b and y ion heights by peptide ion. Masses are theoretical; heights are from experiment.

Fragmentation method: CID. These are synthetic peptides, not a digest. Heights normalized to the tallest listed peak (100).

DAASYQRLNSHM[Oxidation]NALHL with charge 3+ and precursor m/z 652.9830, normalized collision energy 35
picco 187.071 int. 3 [b2], picco 258.108 int. 5 [b3], picco 269.161 int. 12 [y2], picco 345.140 int. 3 [b4], picco 382.245 int. 3 [y3], picco 396.685 int. 1 [b7^2], picco 426.213 int. 3 [y7^2], picco 453.282 int. 3 [y4], picco 469.729 int. 7 [y8^2], picco 508.204 int. 1 [b5],
picco 510.249 int. 3 [b9^2], picco 526.751 int. 3 [y9^2], picco 553.765 int. 5 [b10^2], picco 567.325 int. 12 [y5], picco 583.293 int. 4 [y10^2], picco 622.294 int. 13 [b11^2], picco 636.262 int. 12 [b6], picco 661.343 int. 3 [y11^2], picco 695.812 int. 5 [b12^2], picco 714.360 int. 9 [y6],
picco 725.373 int. 15 [y12^2], picco 752.833 int. 8 [b13^2], picco 788.352 int. 40 [b14^2], picco 792.363 int. 3 [b7], picco 806.904 int. 36 [y13^2], picco 844.894 int. 100 [b15^2], picco 850.420 int. 63 [y14^2], picco 851.419 int. 24 [y7], picco 885.939 int. 48 [y15^2], picco 905.448 int. 5 [b8],
picco 913.424 int. 16 [b16^2], picco 921.457 int. 3 [y16^2], picco 938.451 int. 3 [y8], picco 1019.490 int. 7 [b9], picco 1052.494 int. 1 [y9], picco 1106.522 int. 3 [b10]

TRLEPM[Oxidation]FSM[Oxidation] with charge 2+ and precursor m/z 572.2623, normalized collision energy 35
picco 166.053 int. 3 [y1], picco 253.085 int. 13 [y2], picco 258.156 int. 4 [b2], picco 371.240 int. 3 [b3], picco 400.154 int. 12 [y3], picco 446.223 int. 2 [b7^2], picco 489.739 int. 8 [b8^2], picco 500.283 int. 100 [b4], picco 547.189 int. 1 [y4], picco 597.336 int. 1 [b5],
picco 644.242 int. 84 [y5], picco 744.371 int. 16 [b6], picco 773.284 int. 1 [y6], picco 886.369 int. 6 [y7], picco 891.439 int. 24 [b7], picco 978.471 int. 21 [b8]

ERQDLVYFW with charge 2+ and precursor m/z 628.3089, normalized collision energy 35
picco 205.097 int. 19 [y1], picco 286.151 int. 1 [b2], picco 352.166 int. 54 [y2], picco 452.730 int. 4 [b7^2], picco 515.229 int. 69 [y3], picco 526.264 int. 36 [b8^2], picco 529.237 int. 2 [b4], picco 614.297 int. 14 [y4], picco 642.321 int. 16 [b5], picco 727.381 int. 1 [y5],
picco 741.389 int. 100 [b6], picco 904.452 int. 62 [b7], picco 1051.521 int. 61 [b8]

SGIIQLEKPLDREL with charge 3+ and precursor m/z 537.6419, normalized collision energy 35
picco 258.145 int. 11 [b3], picco 371.229 int. 25 [b4], picco 417.246 int. 2 [y3], picco 435.258 int. 12 [b8^2], picco 483.785 int. 2 [b9^2], picco 499.287 int. 8 [b5], picco 500.277 int. 17 [y8^2], picco 532.273 int. 2 [y4], picco 556.819 int. 12 [y9^2], picco 612.372 int. 18 [b6],
picco 620.848 int. 49 [y10^2], picco 645.357 int. 3 [y5], picco 675.891 int. 2 [b12^2], picco 677.390 int. 100 [y11^2], picco 733.932 int. 20 [y12^2], picco 740.412 int. 21 [b13^2], picco 741.414 int. 19 [b7], picco 742.409 int. 24 [y6], picco 762.443 int. 7 [y13^2], picco 869.509 int. 5 [b8],
picco 870.504 int. 3 [y7]

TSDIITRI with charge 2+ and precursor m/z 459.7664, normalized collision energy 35
picco 132.102 int. 3 [y1], picco 189.087 int. 19 [b2], picco 288.203 int. 12 [y2], picco 304.114 int. 24 [b3], picco 365.727 int. 3 [y6^2], picco 389.251 int. 72 [y3], picco 394.219 int. 43 [b7^2], picco 409.243 int. 1 [y7^2], picco 417.198 int. 45 [b4], picco 502.335 int. 100 [y4],
picco 530.282 int. 19 [b5], picco 615.419 int. 23 [y5], picco 631.330 int. 5 [b6], picco 730.446 int. 55 [y6], picco 787.431 int. 38 [b7], picco 817.478 int. 2 [y7]

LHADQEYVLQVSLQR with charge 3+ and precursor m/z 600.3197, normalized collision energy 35
picco 175.119 int. 3 [y1], picco 251.150 int. 2 [b2], picco 301.685 int. 2 [y5^2], picco 303.178 int. 15 [y2], picco 365.714 int. 6 [y6^2], picco 416.262 int. 26 [y3], picco 422.256 int. 18 [y7^2], picco 429.193 int. 8 [b7^2], picco 437.214 int. 2 [b4], picco 471.790 int. 3 [y8^2],
picco 478.727 int. 33 [b8^2], picco 503.294 int. 62 [y4], picco 535.269 int. 43 [b9^2], picco 553.322 int. 3 [y9^2], picco 565.273 int. 5 [b5], picco 617.843 int. 1 [y10^2], picco 648.833 int. 100 [b11^2], picco 692.349 int. 48 [b12^2], picco 694.315 int. 5 [b6], picco 730.421 int. 30 [y6],
picco 748.891 int. 11 [b13^2], picco 774.904 int. 2 [y13^2], picco 812.920 int. 22 [b14^2], picco 843.505 int. 12 [y7], picco 857.379 int. 9 [b7], picco 942.573 int. 2 [y8], picco 956.447 int. 20 [b8], picco 1069.531 int. 5 [b9], picco 1197.590 int. 2 [b10]

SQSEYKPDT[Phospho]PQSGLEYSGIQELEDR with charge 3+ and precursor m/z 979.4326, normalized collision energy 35
picco 290.146 int. 6 [y2], picco 303.130 int. 1 [b3], picco 362.169 int. 2 [b6^2], picco 395.190 int. 3 [y6^2], picco 410.695 int. 4 [b7^2], picco 419.188 int. 19 [y3], picco 432.173 int. 7 [b4], picco 451.733 int. 3 [y7^2], picco 468.209 int. 1 [b8^2], picco 480.243 int. 1 [y8^2],
picco 523.759 int. 4 [y9^2], picco 532.273 int. 23 [y4], picco 558.716 int. 1 [b9^2], picco 595.236 int. 28 [b5], picco 605.291 int. 7 [y10^2], picco 607.242 int. 2 [b10^2], picco 661.315 int. 30 [y5], picco 669.812 int. 5 [y11^2], picco 671.272 int. 3 [b11^2], picco 714.788 int. 4 [b12^2],
picco 723.331 int. 24 [b6], picco 726.354 int. 6 [y12^2], picco 743.298 int. 5 [b13^2], picco 754.865 int. 4 [y13^2], picco 789.374 int. 67 [y6], picco 798.381 int. 18 [y14^2], picco 799.840 int. 17 [b14^2], picco 820.384 int. 5 [b7], picco 862.410 int. 7 [y15^2], picco 864.362 int. 19 [b15^2],
picco 902.458 int. 25 [y7], picco 910.937 int. 39 [y16^2], picco 935.411 int. 34 [b8], picco 945.893 int. 27 [b16^2], picco 959.479 int. 100 [y8], picco 989.409 int. 2 [b17^2], picco 1001.444 int. 10 [y17^2], picco 1017.920 int. 2 [b18^2], picco 1046.511 int. 93 [y9], picco 1058.957 int. 6 [y18^2],
picco 1074.462 int. 24 [b19^2], picco 1107.484 int. 73 [y19^2], picco 1116.425 int. 5 [b9], picco 1138.491 int. 5 [b20^2], picco 1171.531 int. 24 [y20^2], picco 1203.013 int. 10 [b21^2], picco 1209.575 int. 75 [y10], picco 1213.477 int. 3 [b10], picco 1253.063 int. 15 [y21^2], picco 1259.555 int. 25 [b22^2],
picco 1317.584 int. 8 [y22^2], picco 1324.076 int. 20 [b23^2], picco 1338.617 int. 44 [y11], picco 1341.536 int. 12 [b11], picco 1361.100 int. 25 [y23^2], picco 1381.589 int. 10 [b24^2], picco 1428.568 int. 4 [b12], picco 1451.701 int. 5 [y12], picco 1485.589 int. 4 [b13], picco 1508.723 int. 10 [y13],
picco 1595.755 int. 8 [y14], picco 1598.673 int. 6 [b14], picco 1727.716 int. 4 [b15], picco 1820.866 int. 3 [y16], picco 1890.779 int. 1 [b16]

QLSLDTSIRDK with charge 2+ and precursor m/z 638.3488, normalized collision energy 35
picco 418.241 int. 11 [y3], picco 517.777 int. 33 [y9^2], picco 557.293 int. 22 [b5], picco 565.296 int. 44 [b10^2], picco 574.320 int. 11 [y10^2], picco 618.357 int. 22 [y5], picco 719.405 int. 100 [y6], picco 834.432 int. 33 [y7], picco 947.516 int. 11 [y8], picco 1034.548 int. 56 [y9]

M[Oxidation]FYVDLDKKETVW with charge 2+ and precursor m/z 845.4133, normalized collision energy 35
picco 295.111 int. 16 [b2], picco 304.166 int. 3 [y2], picco 395.727 int. 1 [y6^2], picco 458.174 int. 50 [b3], picco 509.782 int. 1 [y8^2], picco 514.742 int. 2 [b8^2], picco 534.256 int. 2 [y4], picco 557.243 int. 12 [b4], picco 567.295 int. 3 [y9^2], picco 578.789 int. 1 [b9^2],
picco 616.830 int. 4 [y10^2], picco 643.310 int. 11 [b10^2], picco 662.351 int. 14 [y5], picco 672.270 int. 14 [b5], picco 693.834 int. 8 [b11^2], picco 698.361 int. 27 [y11^2], picco 743.368 int. 100 [b12^2], picco 771.896 int. 18 [y12^2], picco 785.354 int. 12 [b6], picco 790.446 int. 34 [y6],
picco 900.381 int. 18 [b7], picco 905.473 int. 13 [y7], picco 1018.557 int. 16 [y8], picco 1028.476 int. 29 [b8], picco 1133.584 int. 21 [y9], picco 1156.571 int. 7 [b9], picco 1232.652 int. 16 [y10], picco 1285.613 int. 8 [b10], picco 1386.661 int. 6 [b11], picco 1395.715 int. 6 [y11]

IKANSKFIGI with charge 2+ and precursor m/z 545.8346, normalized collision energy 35
picco 189.123 int. 5 [y2], picco 242.186 int. 22 [b2], picco 289.189 int. 9 [y5^2], picco 302.207 int. 5 [y3], picco 313.223 int. 5 [b3], picco 332.705 int. 2 [y6^2], picco 389.727 int. 2 [y7^2], picco 395.235 int. 4 [b7^2], picco 425.245 int. 3 [y8^2], picco 427.266 int. 4 [b4],
picco 449.276 int. 8 [y4], picco 451.777 int. 46 [b8^2], picco 480.287 int. 71 [b9^2], picco 489.293 int. 100 [y9^2], picco 514.298 int. 17 [b5], picco 577.371 int. 5 [y5], picco 642.393 int. 9 [b6], picco 664.403 int. 8 [y6], picco 778.446 int. 18 [y7], picco 789.462 int. 10 [b7],
picco 849.483 int. 95 [y8], picco 902.546 int. 14 [b8], picco 959.567 int. 7 [b9], picco 977.578 int. 3 [y9]